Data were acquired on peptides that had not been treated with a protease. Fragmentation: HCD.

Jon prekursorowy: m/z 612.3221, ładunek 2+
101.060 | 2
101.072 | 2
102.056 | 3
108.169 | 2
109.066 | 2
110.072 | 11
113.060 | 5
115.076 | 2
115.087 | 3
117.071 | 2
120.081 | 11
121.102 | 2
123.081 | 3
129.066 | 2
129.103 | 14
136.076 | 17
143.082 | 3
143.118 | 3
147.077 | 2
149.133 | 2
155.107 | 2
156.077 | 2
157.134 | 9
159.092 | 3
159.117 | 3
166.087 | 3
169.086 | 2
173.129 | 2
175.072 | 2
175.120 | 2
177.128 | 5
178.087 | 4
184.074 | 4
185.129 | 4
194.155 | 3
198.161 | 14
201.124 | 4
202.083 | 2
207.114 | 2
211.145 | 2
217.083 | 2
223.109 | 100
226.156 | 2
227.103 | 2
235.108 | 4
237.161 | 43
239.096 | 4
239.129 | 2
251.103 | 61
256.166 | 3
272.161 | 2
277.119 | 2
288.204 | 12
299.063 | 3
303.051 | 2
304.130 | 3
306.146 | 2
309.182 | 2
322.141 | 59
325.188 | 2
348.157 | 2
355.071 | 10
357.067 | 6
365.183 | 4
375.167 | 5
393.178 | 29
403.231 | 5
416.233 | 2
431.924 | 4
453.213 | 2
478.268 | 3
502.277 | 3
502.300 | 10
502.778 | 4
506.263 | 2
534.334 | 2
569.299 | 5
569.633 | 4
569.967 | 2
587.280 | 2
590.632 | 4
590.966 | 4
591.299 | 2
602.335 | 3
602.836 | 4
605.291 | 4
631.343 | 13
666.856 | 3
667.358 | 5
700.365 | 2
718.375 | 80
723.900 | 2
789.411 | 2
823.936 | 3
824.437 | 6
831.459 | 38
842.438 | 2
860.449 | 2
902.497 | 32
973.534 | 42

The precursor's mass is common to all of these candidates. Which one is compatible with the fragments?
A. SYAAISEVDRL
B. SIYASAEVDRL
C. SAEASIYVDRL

Best fit: A

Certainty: almost certain, 99%
What each peak is: a2+ 223.109; y6+ 718.375; b2+ 251.103; b3+ 322.141; y9+ 973.534; y7+ 831.459; y8+ 902.497; b4+ 393.178; imm(Y) 136.076; y5+ 631.343; y2+ 288.204; y4+ 502.300; int(AI-CO) 157.134; y3+ 403.231; b4-H2O+ 375.167; a4+ 365.183; int(AI) 185.129; int(IS) 201.124; int(YA) 235.108; b3-H2O+ 304.130; int(AA) 143.082; int(AA-CO) 115.087; imm(E) 102.056; y9-H2O++ 478.268; int(AAI) 256.166; b5+ 506.263; int(YAA) 306.146; y6-H2O+ 700.365; int(SE) 217.083; int(IS-CO) 173.129; y7++ 416.233; int(AIS) 272.161; int(YA-CO) 207.114